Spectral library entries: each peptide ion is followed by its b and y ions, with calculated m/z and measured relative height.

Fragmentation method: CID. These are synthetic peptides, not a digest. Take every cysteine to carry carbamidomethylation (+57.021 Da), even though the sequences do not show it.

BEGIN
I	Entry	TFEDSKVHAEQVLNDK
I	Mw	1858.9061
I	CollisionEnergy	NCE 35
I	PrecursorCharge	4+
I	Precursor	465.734
idx,mz,int %,annotation
1,147.1128,1,y1
2,188.5950,1,y3++
3,245.1370,2,y4++
4,249.1234,7,b2
5,262.1397,1,y2
6,294.6712,1,y5++
7,315.4872,1,b8+++
8,339.1663,1,b9+++
9,358.7005,2,y6++
10,376.1827,9,y3
11,378.1660,1,b3
12,382.1805,4,b10+++
13,404.1978,1,b7++
14,423.2218,1,y7++
15,424.8667,6,b11+++
16,456.5808,100,y12+++
17,472.7273,1,b8++
18,489.2667,12,y4
19,493.1929,12,b4
20,494.9231,1,y13+++
21,495.5842,1,b13+++
22,527.2698,1,y9++
23,537.9373,38,y14+++
24,572.7671,3,b10++
25,576.8040,2,y10++
26,580.2249,1,b5
27,586.9601,27,y15+++
28,588.3351,9,y5
29,636.7964,21,b11++
30,640.8515,1,y11++
31,684.3675,1,y12++
32,686.3306,13,b12++
33,708.3199,1,b6
34,716.3937,2,y6
35,741.8810,1,y13++
36,742.8726,2,b13++
37,799.8941,1,b14++
38,806.4023,1,y14++
39,807.3883,1,b7
40,845.4363,1,y7
41,879.9365,1,y15++
42,916.4734,1,y8
43,1144.5270,1,b10
END

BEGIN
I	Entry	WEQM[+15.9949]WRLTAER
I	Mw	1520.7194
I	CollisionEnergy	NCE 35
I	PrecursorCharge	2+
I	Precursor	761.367
idx,mz,int %,annotation
1,304.1616,3,y2
2,316.1292,6,b2
3,373.2194,3,y6++
4,375.1987,7,y3
5,444.1878,6,b3
6,466.2591,6,y7++
7,467.2054,2,b6++
8,476.2463,9,y4
9,539.7767,3,y8++
10,574.2713,5,b8++
11,589.3304,19,y5
12,591.2231,6,b4
13,603.8060,100,y9++
14,609.7899,1,b9++
15,668.3273,4,y10++
16,674.3112,6,b10++
17,745.4315,12,y6
18,777.3025,2,b5
19,931.5108,2,y7
20,933.4036,5,b6
21,1046.4877,5,b7
22,1147.5353,5,b8
23,1206.6049,1,y9
24,1218.5724,4,b9
25,1347.6150,31,b10
END

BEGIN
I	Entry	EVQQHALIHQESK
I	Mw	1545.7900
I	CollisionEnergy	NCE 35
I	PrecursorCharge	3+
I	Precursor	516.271
idx,mz,int %,annotation
1,147.1128,2,y1
2,229.1183,7,b2
3,234.1448,86,y2
4,246.1266,1,y4++
5,314.6561,28,y5++
6,357.1768,3,b3
7,363.1874,4,y3
8,371.1981,13,y6++
9,403.7114,2,b7++
10,427.7402,20,y7++
11,460.2534,2,b8++
12,463.2587,32,y8++
13,485.2354,38,b4
14,491.2460,20,y4
15,528.7829,60,b9++
16,531.7881,68,y9++
17,592.8122,3,b10++
18,595.8174,39,y10++
19,622.2944,3,b5
20,628.3049,85,y5
21,657.3335,100,b11++
22,659.8467,72,y11++
23,693.3315,17,b6
24,700.8495,37,b12++
25,709.3810,7,y12++
26,741.3890,14,y6
27,806.4155,5,b7
28,854.4730,3,y7
29,919.4996,4,b8
30,925.5101,2,y8
31,1056.5585,1,b9
32,1062.5691,1,y9
END

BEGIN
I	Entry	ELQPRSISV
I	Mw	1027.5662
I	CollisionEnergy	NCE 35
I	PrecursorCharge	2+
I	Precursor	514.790
idx,mz,int %,annotation
1,205.1183,22,y2
2,243.1339,4,b2
3,281.1714,1,y5++
4,312.6768,1,b5++
5,318.2024,1,y3
6,329.6978,2,y6++
7,356.1928,1,b6++
8,371.1925,11,b3
9,393.7271,10,y7++
10,405.2344,1,y4
11,412.7349,2,b7++
12,450.2691,2,y8++
13,456.2509,10,b8++
14,468.2453,1,b4
15,561.3355,3,y5
16,624.3464,1,b5
17,658.3882,100,y6
18,711.3784,1,b6
19,786.4468,13,y7
20,824.4625,13,b7
21,899.5309,1,y8
22,911.4945,2,b8
END

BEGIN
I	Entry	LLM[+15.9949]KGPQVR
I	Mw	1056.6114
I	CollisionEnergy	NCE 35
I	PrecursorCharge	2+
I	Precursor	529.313
idx,mz,int %,annotation
1,175.1190,5,y1
2,227.1754,6,b2
3,250.1530,1,y4++
4,274.1874,2,y2
5,278.6637,1,y5++
6,280.1673,1,b5++
7,342.7112,3,y6++
8,374.2108,14,b3
9,402.2459,1,y3
10,416.2289,82,y7++
11,442.2571,2,b8++
12,472.7709,24,y8++
13,499.2987,26,y4
14,502.3058,13,b4
15,556.3202,100,y5
16,559.3272,5,b5
17,656.3800,2,b6
18,684.4152,42,y6
19,784.4386,5,b7
20,831.4506,16,y7
21,883.5070,8,b8
22,944.5346,1,y8
END

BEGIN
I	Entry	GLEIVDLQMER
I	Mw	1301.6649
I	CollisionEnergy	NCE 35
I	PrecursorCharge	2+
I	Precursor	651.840
idx,mz,int %,annotation
1,300.1554,19,b3
2,304.1616,13,y2
3,396.1895,1,y6++
4,413.2395,24,b4
5,435.2020,37,y3
6,445.7237,2,y7++
7,502.2657,2,y8++
8,512.3079,36,b5
9,563.2606,37,y4
10,566.7870,19,y9++
11,623.3290,3,y10++
12,627.3348,12,b6
13,676.3447,22,y5
14,740.4189,29,b7
15,791.3716,100,y6
16,868.4775,20,b8
17,890.4400,82,y7
18,999.5179,14,b9
19,1003.5241,27,y8
20,1128.5605,10,b10
21,1132.5667,5,y9
END

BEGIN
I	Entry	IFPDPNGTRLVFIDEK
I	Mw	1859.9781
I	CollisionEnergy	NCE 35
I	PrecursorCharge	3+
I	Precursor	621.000
idx,mz,int %,annotation
1,261.1598,9,b2
2,276.1554,1,y2
3,326.1711,1,y5++
4,391.1823,1,y3
5,432.2473,1,y7++
6,473.2395,1,b4
7,499.7563,1,b9++
8,504.2664,1,y4
9,510.2979,1,y8++
10,556.2984,1,b10++
11,570.2922,1,b5
12,589.3324,1,y10++
13,646.3539,1,y11++
14,651.3348,1,y5
15,679.3668,1,b12++
16,684.3351,1,b6
17,694.8802,4,y12++
18,741.3566,1,b7
19,750.4033,1,y6
20,752.3937,1,y13++
21,793.4223,1,b14++
22,800.9201,100,y14++
23,857.9436,1,b15++
24,863.4873,1,y7
25,874.4543,1,y15++
26,998.5054,1,b9
27,1019.5884,1,y8
28,1111.5895,1,b10
29,1585.8373,1,b14
END

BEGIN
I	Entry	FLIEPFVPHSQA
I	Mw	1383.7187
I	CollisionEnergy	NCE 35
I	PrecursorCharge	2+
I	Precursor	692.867
idx,mz,int %,annotation
1,261.1598,20,b2
2,374.2438,12,b3
3,393.2007,1,y7++
4,441.7271,37,y8++
5,442.2045,37,y4
6,503.2864,29,b4
7,506.2484,2,y9++
8,539.2573,35,y5
9,562.7904,24,y10++
10,584.3135,2,b10++
11,600.3392,1,b5
12,619.3324,1,y11++
13,638.3256,4,y6
14,648.3428,28,b11++
15,747.4076,3,b6
16,785.3940,2,y7
17,846.4760,29,b7
18,882.4468,100,y8
19,943.5287,1,b8
20,1011.4894,24,y9
21,1080.5876,1,b9
22,1124.5735,5,y10
23,1167.6198,1,b10
24,1237.6576,1,y11
END

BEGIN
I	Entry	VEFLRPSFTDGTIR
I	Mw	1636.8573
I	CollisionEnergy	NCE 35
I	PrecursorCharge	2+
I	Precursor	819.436
idx,mz,int %,annotation
1,229.1183,1,b2
2,288.2030,3,y2
3,376.1867,7,b3
4,389.2507,1,y3
5,405.2112,2,y7++
6,415.2320,1,b7++
7,446.2722,82,y4
8,488.7662,1,b8++
9,489.2708,3,b4
10,539.2900,1,b9++
11,561.2991,4,y5
12,575.3042,3,y10++
13,596.8035,1,b10++
14,625.3142,3,b11++
15,645.3719,22,b5
16,662.3468,6,y6
17,675.8381,3,b12++
18,705.3804,76,y12++
19,732.3801,1,b13++
20,742.4246,1,b6
21,769.9017,2,y13++
22,809.4152,2,y7
23,829.4567,2,b7
24,896.4472,2,y8
25,976.5251,6,b8
26,993.5000,49,y9
27,1077.5728,2,b9
28,1149.6011,1,y10
29,1192.5997,100,b10
30,1249.6212,2,b11
31,1262.6852,1,y11
32,1350.6688,5,b12
33,1463.7529,10,b13
END

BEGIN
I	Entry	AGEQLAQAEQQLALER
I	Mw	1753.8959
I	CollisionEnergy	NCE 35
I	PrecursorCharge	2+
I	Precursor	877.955
idx,mz,int %,annotation
1,258.1085,2,b3
2,304.1616,26,y2
3,386.1670,5,b4
4,417.2456,68,y3
5,488.2827,76,y4
6,499.2511,24,b5
7,529.2855,1,y9++
8,570.2882,39,b6
9,593.3148,4,y10++
10,601.3668,39,y5
11,628.8333,3,y11++
12,685.3754,1,y12++
13,698.3468,43,b7
14,729.4254,37,y6
15,749.4046,13,y13++
16,769.3839,49,b8
17,813.9259,18,y14++
18,842.4366,8,y15++
19,857.4839,47,y7
20,898.4265,17,b9
21,986.5266,78,y8
22,1026.4851,21,b10
23,1057.5636,100,y9
24,1154.5437,26,b11
25,1185.6222,70,y10
26,1256.6593,76,y11
27,1267.6277,59,b12
28,1338.6648,64,b13
29,1369.7434,19,y12
30,1451.7489,46,b14
31,1580.7915,31,b15
END

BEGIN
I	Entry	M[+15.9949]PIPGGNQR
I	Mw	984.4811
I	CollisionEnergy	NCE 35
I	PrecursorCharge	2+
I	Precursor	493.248
idx,mz,int %,annotation
1,175.1190,1,y1
2,237.6246,1,y4++
3,245.0954,17,b2
4,266.1353,4,y5++
5,303.1775,1,y2
6,314.6617,9,y6++
7,358.1795,58,b3
8,371.2037,15,y7++
9,417.2205,1,y3
10,419.7301,1,y8++
11,455.2323,1,b4
12,474.2419,1,y4
13,512.2537,1,b5
14,531.2634,2,y5
15,569.2752,1,b6
16,628.3162,100,y6
17,683.3181,1,b7
18,741.4002,5,y7
19,811.3767,1,b8
20,838.4530,1,y8
END

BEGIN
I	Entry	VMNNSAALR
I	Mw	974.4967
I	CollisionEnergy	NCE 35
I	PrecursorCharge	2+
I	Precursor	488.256
idx,mz,int %,annotation
1,175.1190,4,y1
2,231.1162,21,b2
3,288.2030,7,y2
4,316.1797,1,y6++
5,345.1591,6,b3
6,359.2401,12,y3
7,373.2012,7,y7++
8,430.2773,20,y4
9,438.7214,19,y8++
10,459.2020,6,b4
11,517.3093,16,y5
12,546.2341,5,b5
13,617.2712,3,b6
14,631.3522,14,y6
15,688.3083,1,b7
16,745.3951,100,y7
17,801.3923,3,b8
18,876.4356,5,y8
END

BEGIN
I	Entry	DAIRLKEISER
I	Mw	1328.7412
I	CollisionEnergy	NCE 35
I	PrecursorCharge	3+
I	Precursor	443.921
idx,mz,int %,annotation
1,175.1190,18,y1
2,187.0713,18,b2
3,196.1004,2,y3++
4,228.6319,1,b4++
5,252.6425,5,y4++
6,285.1739,1,b5++
7,300.1554,3,b3
8,304.1616,11,y2
9,317.1638,1,y5++
10,349.2214,5,b6++
11,381.2112,4,y6++
12,391.1936,91,y3
13,413.7427,41,b7++
14,437.7533,2,y7++
15,456.2565,27,b4
16,470.2847,14,b8++
17,504.2776,79,y4
18,513.8007,3,b9++
19,515.8038,32,y8++
20,569.3406,26,b5
21,572.3458,100,y9++
22,578.3220,5,b10++
23,607.8644,6,y10++
24,633.3203,61,y5
25,697.4355,35,b6
26,761.4152,2,y6
27,826.4781,4,b7
28,874.4993,1,y7
29,939.5622,1,b8
30,1026.5942,1,b9
END